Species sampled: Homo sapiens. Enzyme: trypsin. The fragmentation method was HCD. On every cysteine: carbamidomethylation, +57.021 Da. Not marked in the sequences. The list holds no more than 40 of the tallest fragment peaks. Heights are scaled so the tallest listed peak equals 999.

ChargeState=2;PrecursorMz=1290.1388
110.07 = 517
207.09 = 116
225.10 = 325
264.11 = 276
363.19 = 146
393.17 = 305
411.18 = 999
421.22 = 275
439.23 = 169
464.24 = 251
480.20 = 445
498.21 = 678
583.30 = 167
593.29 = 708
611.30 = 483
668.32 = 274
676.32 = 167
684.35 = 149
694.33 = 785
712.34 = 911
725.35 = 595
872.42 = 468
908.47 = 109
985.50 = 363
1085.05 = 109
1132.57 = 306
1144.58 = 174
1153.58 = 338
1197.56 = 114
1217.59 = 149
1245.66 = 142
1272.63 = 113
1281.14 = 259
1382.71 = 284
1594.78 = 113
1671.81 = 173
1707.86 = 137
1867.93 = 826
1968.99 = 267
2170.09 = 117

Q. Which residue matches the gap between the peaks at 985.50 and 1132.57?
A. The step is 147.07; phenylalanine (F) has residue mass 147.07 and matches it.

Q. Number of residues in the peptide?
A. Number of residues: 23.

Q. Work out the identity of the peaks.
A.
363.19  y3+ +TDK
464.24  y4+ +T
668.32  y6+ +GF
725.35  y7+ +G
872.42  y8+ +F
985.50  y9+ +L
1132.57  y10+ +F
1245.66  y11+ +L
1382.71  y12+ +H
1671.81  y15+ +SSD
1867.93  y17+ +PV
1085.05  y20++ +SLT
1153.58  y21++ +H
411.18  b3+ +SWH
498.21  b4+ +S
611.30  b5+ +L
712.34  b6+ +T
908.47  b8+ +PV
1197.56  b11+ +SSD
1594.78  b14+ +HLF
1707.86  b15+ +L
1144.58  y21-H2O++
393.17  b3-H2O+
480.20  b4-H2O+
593.29  b5-H2O+
694.33  b6-H2O+
583.30  a5+
684.35  a6+
1281.14  prec-H2O++
207.09  HS-H2O internal
225.10  HS internal
439.23  HSLT internal
110.07  immonium H

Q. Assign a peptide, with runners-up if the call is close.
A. SWHSLTPVSSDHLFLFGGFTTDK, probability 98%